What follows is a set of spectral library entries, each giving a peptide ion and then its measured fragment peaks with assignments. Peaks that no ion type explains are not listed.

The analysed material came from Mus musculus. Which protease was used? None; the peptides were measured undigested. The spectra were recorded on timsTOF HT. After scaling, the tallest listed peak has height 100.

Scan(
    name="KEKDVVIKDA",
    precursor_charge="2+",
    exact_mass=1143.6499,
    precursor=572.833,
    data=[
    (386.245,10,"b3"),
    (427.255,18,"internal DVVI"),
    (470.797,18,"b8++"),
    (501.263,10,"b4"),
    (528.302,24,"y5-NH3"),
    (528.309,18,"b9++"),
    (563.829,18,"p-H2O++"),
    (564.325,20,"p-NH3++"),
    (583.306,16,"b5-NH3"),
    (681.392,10,"b6-H2O"),
    (699.402,27,"b6"),
    (812.493,100,"b7"),
    (887.505,27,"y8"),
    (1016.559,12,"y9")
]
)
Chance of being right: 0.99

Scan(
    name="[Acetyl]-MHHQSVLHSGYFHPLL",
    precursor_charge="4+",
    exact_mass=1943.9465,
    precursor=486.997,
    data=[
    (245.187,15,"y2"),
    (311.118,58,"b2"),
    (342.239,42,"y3"),
    (448.178,23,"b3"),
    (479.295,15,"y4"),
    (506.747,18,"b8++"),
    (569.766,40,"b10-H2O++"),
    (576.240,17,"b4"),
    (578.776,34,"b10++"),
    (660.303,100,"b11++"),
    (663.262,14,"b5"),
    (733.838,38,"b12++"),
    (762.340,20,"b6"),
    (875.424,92,"b7"),
    (933.483,14,"y8"),
    (934.493,14,"y8 13C")
]
)
Chance of being right: 0.99